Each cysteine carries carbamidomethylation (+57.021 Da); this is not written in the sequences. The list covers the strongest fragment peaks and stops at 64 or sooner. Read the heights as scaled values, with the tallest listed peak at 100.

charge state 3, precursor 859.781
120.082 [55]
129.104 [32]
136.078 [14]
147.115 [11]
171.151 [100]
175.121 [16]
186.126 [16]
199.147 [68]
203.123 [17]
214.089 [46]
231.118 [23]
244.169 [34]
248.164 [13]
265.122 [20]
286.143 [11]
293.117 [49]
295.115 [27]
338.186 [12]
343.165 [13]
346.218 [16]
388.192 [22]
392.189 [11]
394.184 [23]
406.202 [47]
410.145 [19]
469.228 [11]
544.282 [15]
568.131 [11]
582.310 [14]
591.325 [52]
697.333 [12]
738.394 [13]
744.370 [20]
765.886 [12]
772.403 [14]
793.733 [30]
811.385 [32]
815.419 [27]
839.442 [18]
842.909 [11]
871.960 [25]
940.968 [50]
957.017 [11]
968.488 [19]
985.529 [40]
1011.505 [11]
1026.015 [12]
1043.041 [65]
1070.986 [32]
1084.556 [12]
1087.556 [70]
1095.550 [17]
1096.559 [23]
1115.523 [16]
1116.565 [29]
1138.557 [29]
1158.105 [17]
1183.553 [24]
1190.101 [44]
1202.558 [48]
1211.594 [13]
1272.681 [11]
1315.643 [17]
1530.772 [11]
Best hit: VVFM(ox)DGGLIVEEGKPEEVFNQPK
Confidence: 99%
Intensity explained: 47%
Backbone bonds with an ion: 12 of 22
From protein: Amino acid ABC transporter ATP-binding protein (RAK27_02835, A0AAW9JVS6)
Taxon: Carnobacterium maltaromaticum
Neutral mass: 2576.321 Da
Interpreted peaks: 171.151 a2 | 1087.556 y9 | 199.147 b2 | 1043.041 y19++ | 120.082 imm F | 1190.101 y21++ | 985.529 y18++ | 244.169 y2 | 129.104 y1-H2O | 793.733 y21+++ | 1116.565 y20++ | 815.419 y14++ | 871.960 y15++ | 394.184 int. VFM(ox) | 410.145 int. FM(ox)D | 346.218 b3 | 544.282 y9++ | 343.165 int. DGGL | 1084.556 y20-CH4SO++ | 765.886 y13++ | 147.115 y1 | 957.017 y17++ | 1272.681 y11 | 1530.772 y13

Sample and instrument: Recorded for this sample: material: bacterial cells; medium: meat simulation medium; time: exponential growth phase. The digestion used trypsin. Fragment spectra were generated by HCD and measured on Q Exactive HF-X.